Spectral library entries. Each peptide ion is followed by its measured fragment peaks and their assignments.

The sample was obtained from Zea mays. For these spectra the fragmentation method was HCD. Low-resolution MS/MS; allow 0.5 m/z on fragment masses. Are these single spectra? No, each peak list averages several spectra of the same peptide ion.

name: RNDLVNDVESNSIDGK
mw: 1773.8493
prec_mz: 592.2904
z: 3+
msms:
  129.10: 20.7  # a1 or y1-H2O
  130.05: 14.6
  136.16: 11.2  # b2++
  147.13: 12.0  # y1
  173.06: 22.2
  175.12: 15.5
  185.11: 12.8
  187.17: 11.8  # y2-NH3
  201.10: 7.4
  202.09: 8.3
  204.19: 16.1  # y2
  213.22: 11.1
  215.24: 6.5
  230.07: 14.8
  244.12: 6.8
  271.20: 6.6  # b2
  284.22: 12.2
  289.26: 6.4
  312.08: 6.8
  319.17: 19.8  # y3
  382.17: 9.0
  386.21: 20.5  # b3
  387.22: 13.2
  401.30: 6.7
  414.35: 13.9  # b7++ or y4-H2O
  432.31: 14.2  # y4
  440.51: 6.4
  441.34: 7.3
  496.81: 6.5
  499.34: 49.3  # b4
  500.39: 8.0  # b4 iso1
  519.27: 14.6  # y5 or b9-H2O++
  538.40: 13.1
  539.43: 8.6
  563.89: 21.7
  570.37: 8.9  # a5
  571.23: 7.5
  575.34: 7.2
  583.51: 8.7
  597.53: 6.6
  598.42: 44.4  # b5
  599.44: 13.6  # b5 iso1
  629.52: 7.2
  633.40: 9.5  # y6
  674.47: 7.0
  681.57: 8.1
  703.39: 9.1  # y7-NH3
  712.40: 14.4  # b6
  720.46: 32.3  # y7
  721.33: 8.6  # y7 iso1
  728.56: 7.1
  755.56: 6.7
  773.46: 6.7
  787.57: 8.0
  810.50: 10.8
  827.48: 100.0  # b7
  828.47: 20.7  # b7 iso1
  831.43: 14.2  # y8-H2O
  832.49: 8.4  # y8-H2O iso1
  849.46: 44.4  # y8
  850.52: 11.0  # y8 iso1
  881.67: 6.9
  926.61: 10.5  # b8
  982.46: 9.6
Confidence: 0.99

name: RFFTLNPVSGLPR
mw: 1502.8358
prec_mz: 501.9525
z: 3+
msms:
  129.13: 10.7  # a1
  140.28: 3.0
  143.12: 4.1
  156.07: 2.8
  157.13: 3.0  # y1-H2O
  159.08: 10.4
  160.13: 2.6
  169.15: 18.5
  175.08: 4.9
  187.19: 3.1
  197.08: 5.1
  212.21: 3.1
  228.23: 4.6
  255.17: 19.6  # y2-NH3
  256.18: 2.4
  259.14: 2.8
  272.18: 7.6  # y2
  363.31: 9.3  # y7++
  385.29: 2.8  # y3
  390.28: 3.3  # b6++
  403.39: 2.4
  430.40: 3.8
  438.92: 2.9  # b7++
  442.33: 15.0  # y4
  451.24: 5.4  # b3
  465.90: 3.1
  483.59: 4.5
  508.36: 4.8
  524.45: 4.1
  529.41: 100.0  # y5
  530.39: 16.3  # y5 iso1
  531.53: 3.3
  534.33: 9.5  # b4-H2O
  544.49: 5.1
  545.42: 5.1
  552.37: 23.5  # b4
  553.43: 3.8  # b4 iso1
  593.47: 2.4
  595.83: 3.6
  604.62: 4.0
  613.56: 5.8
  621.48: 3.0
  628.45: 15.9  # y6
  629.39: 4.4  # y6 iso1
  632.40: 3.3
  637.46: 13.1  # a5
  638.51: 3.2
  646.06: 4.6
  649.45: 2.4
  658.44: 4.3
  665.47: 21.7  # b5 or b12++
  666.48: 5.4
  682.47: 4.0
  725.48: 25.3  # y7
  726.56: 5.2  # y7 iso1
  734.47: 6.4
  735.51: 3.6
  751.50: 10.6  # a6
  752.43: 3.6
  762.44: 5.5
  779.51: 83.4  # b6
  780.48: 21.6  # b6 iso1
  781.39: 2.7
  850.49: 3.6
Confidence: 0.99

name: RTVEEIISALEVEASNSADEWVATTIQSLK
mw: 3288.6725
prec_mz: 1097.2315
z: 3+
msms:
  129.30: 36.0
  136.07: 39.0
  147.13: 31.4  # y1
  175.15: 56.2
  187.12: 25.8
  201.23: 31.7
  229.17: 27.6
  243.19: 30.9
  300.27: 33.7
  347.35: 30.3  # y3
  369.28: 26.5
  387.31: 36.0
  413.32: 30.0
  457.39: 26.9  # y4-H2O
  458.30: 31.6
  475.30: 41.3  # y4
  491.58: 39.3
  556.69: 27.6
  585.46: 29.4
  588.51: 38.4  # y5
  621.51: 50.1  # b11++
  670.66: 26.2
  689.48: 41.8  # y6
  728.43: 38.1  # b6
  729.50: 37.3
  765.29: 27.0
  790.50: 61.5  # y7
  841.53: 69.4  # b7
  843.77: 34.3
  861.60: 100.0  # y8
  862.57: 40.7  # y8 iso1
  865.61: 26.6
  884.63: 28.1
  910.58: 32.9  # b8-H2O
  911.58: 28.3
  928.46: 31.8  # b8
  960.70: 61.0  # y9
  961.67: 36.8  # y9 iso1
  980.60: 26.4
  999.66: 61.1  # b9
  1000.69: 32.4  # b9 iso1
  1001.82: 25.5
  1084.66: 27.7  # a10
  1099.55: 27.7
  1106.73: 29.6
  1112.68: 45.5  # b10
  1113.84: 35.5  # b10 iso1
  1146.81: 36.8  # y10
  1147.76: 30.9  # y10 iso1
  1150.79: 26.6
  1195.55: 25.7
  1213.78: 36.7
  1241.80: 70.5  # b11
  1242.74: 44.1  # b11 iso1
  1269.76: 54.5
  1270.72: 39.0
  1340.79: 55.1  # b12
  1341.89: 27.1  # b12 iso1
  1382.78: 27.8
  1383.82: 32.1
  1391.83: 28.1
  1470.00: 39.6  # b13
  1470.88: 29.4  # b13 iso1
  1541.86: 28.5
Confidence: 0.99

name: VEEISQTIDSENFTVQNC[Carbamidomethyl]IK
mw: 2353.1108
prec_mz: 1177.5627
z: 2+
msms:
  147.24: 9.0  # y1
  197.21: 10.6
  201.16: 32.3  # a2
  215.28: 10.0
  216.13: 15.8
  229.17: 72.9  # b2
  230.22: 10.5
  243.21: 9.5  # y2-NH3
  259.04: 20.3
  260.24: 9.8  # y2
  299.18: 14.5
  312.23: 13.0
  317.31: 11.1
  330.19: 13.5  # a3
  358.22: 100.0  # b3
  359.20: 17.1  # b3 iso1
  372.25: 12.0
  386.29: 8.9
  412.24: 14.3
  420.25: 27.7  # y3
  426.36: 11.0
  441.28: 10.2
  443.34: 14.9  # a4
  444.29: 9.7
  471.28: 17.6  # b4
  517.35: 11.8  # y4-NH3
  527.29: 10.9
  534.38: 47.8  # y4
  535.43: 10.8  # y4 iso1
  540.39: 12.0  # b5-H2O
  541.48: 8.9
  554.41: 11.2
  555.30: 9.9
  644.44: 17.9  # y5-H2O
  645.42: 35.1
  646.42: 10.1
  662.43: 74.1  # y5
  663.44: 25.4  # y5 iso1
  751.45: 9.7
  761.48: 38.3  # y6
  762.49: 16.8  # y6 iso1
  769.48: 20.2  # b7-H2O
  770.46: 12.4
  787.49: 16.1  # b7
  862.57: 54.9  # y7
  863.51: 16.5  # y7 iso1
  1009.57: 28.2  # y8
  1010.48: 14.5  # y8 iso1
  1123.63: 33.1  # y9
  1124.59: 20.6  # y9 iso1
  1252.66: 19.8  # y10
  1253.76: 10.0  # y10 iso1
  1339.70: 37.6  # y11
  1340.73: 31.7  # y11 iso1
  1437.68: 16.9  # y12-NH3
  1454.72: 68.7  # y12
  1455.74: 53.1  # y12 iso1
  1456.74: 13.5
  1567.87: 30.5  # y13
  1568.82: 23.1  # y13 iso1
  1668.89: 30.8  # y14
  1669.86: 27.0  # y14 iso1
  1883.80: 11.9  # y16
  1884.85: 15.5  # y16 iso1
Confidence: 0.99